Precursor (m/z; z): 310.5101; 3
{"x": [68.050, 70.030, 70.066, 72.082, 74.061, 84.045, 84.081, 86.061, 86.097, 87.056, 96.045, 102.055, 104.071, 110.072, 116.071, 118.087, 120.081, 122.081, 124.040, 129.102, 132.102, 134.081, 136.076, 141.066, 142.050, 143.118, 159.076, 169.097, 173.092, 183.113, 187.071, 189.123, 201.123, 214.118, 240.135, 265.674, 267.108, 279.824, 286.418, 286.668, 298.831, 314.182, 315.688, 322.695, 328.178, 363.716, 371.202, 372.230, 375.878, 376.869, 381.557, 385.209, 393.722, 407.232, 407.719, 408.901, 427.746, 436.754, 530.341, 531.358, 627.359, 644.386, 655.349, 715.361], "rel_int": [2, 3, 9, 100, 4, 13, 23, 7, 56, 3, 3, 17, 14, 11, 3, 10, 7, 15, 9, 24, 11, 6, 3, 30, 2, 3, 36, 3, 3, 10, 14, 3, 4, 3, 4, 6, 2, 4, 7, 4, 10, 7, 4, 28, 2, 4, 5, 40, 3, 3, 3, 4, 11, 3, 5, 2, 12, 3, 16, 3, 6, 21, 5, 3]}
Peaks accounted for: 72.082 V immonium, 84.045 E-H2O immonium, 84.081 K-NH3 immonium, 86.097 L/I immonium, 87.056 N immonium, 102.055 E immonium, 132.102 y1, 159.076 a2, 187.071 b2, 189.123 y2, 214.118 int(VN), 265.674 y5++, 314.182 y6-NH3++, 322.695 y6++, 363.716 y7-NH3++, 371.202 b7++, 372.230 y7++, 427.746 y8-H2O++, 436.754 y8++, 530.341 y5, 627.359 y6-NH3, 644.386 y6
Top candidate: GEVNGRKGL
Probability: 99%
Other contenders: none found
Mods: none; Calculated mass: 928.5090 Da; Share of listed intensity explained: 61%; Cleavages seen: 6 of 8; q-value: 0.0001; Source protein: Crk-like protein (CRKL, P46109); Position in protein: 277-285; Protein's organism: Homo sapiens; Measured neutral mass: 928.508 Da; Order taken from the database: G5-K7

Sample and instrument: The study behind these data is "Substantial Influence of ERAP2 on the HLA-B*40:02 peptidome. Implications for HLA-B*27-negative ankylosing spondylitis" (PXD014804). Sample origin: Homo sapiens. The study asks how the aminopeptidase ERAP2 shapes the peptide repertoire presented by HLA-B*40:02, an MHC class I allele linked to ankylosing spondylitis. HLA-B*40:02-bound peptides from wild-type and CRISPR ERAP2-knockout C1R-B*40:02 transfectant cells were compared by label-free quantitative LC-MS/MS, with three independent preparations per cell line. The peptides were not produced by a protease digestion step. MS2 spectra: HCD, acquired on Q Exactive.